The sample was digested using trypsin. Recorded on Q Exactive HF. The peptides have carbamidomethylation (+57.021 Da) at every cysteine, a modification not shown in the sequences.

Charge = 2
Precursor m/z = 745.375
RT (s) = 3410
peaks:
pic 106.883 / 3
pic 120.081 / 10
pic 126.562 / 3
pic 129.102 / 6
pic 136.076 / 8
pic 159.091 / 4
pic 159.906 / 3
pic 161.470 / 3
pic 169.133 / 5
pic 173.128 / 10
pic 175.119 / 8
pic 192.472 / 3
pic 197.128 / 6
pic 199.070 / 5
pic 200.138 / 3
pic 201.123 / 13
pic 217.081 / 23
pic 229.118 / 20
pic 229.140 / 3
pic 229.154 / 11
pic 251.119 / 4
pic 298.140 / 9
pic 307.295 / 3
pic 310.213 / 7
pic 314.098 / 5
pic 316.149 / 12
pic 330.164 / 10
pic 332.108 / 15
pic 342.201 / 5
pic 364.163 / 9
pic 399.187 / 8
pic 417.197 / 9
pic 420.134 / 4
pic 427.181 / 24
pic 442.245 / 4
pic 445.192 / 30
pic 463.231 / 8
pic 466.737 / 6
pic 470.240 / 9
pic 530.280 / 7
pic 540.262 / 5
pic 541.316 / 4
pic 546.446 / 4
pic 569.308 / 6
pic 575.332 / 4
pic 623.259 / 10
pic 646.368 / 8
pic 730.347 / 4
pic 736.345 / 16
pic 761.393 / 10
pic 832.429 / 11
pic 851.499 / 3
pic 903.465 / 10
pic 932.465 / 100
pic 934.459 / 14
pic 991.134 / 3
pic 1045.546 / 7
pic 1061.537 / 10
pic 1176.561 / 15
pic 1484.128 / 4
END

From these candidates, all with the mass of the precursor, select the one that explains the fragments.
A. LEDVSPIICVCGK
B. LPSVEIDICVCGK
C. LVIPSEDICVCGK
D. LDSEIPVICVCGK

LDSEIPVICVCGK, listed as D.

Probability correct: 99%
Explained peaks:
y3 364.163
y4 463.231
y5 623.259
y6 736.345
y8 932.465
y8^2 466.737
y9 1045.546
b2 229.118
b3 316.149
b4 445.192
y1-H2O 129.102
b3-H2O 298.140
b4-H2O 427.181
b5-H2O 540.262
a2 201.123
a4 417.197
int. PV-CO 169.133
int. PV 197.128
int. SE-H2O 199.070
int. SE 217.081
int. IPV 310.213
int. DSE-H2O 314.098
int. SEI 330.164
int. DSE 332.108
int. CVC 420.134
int. PVIC 470.240
int. PVICV 569.308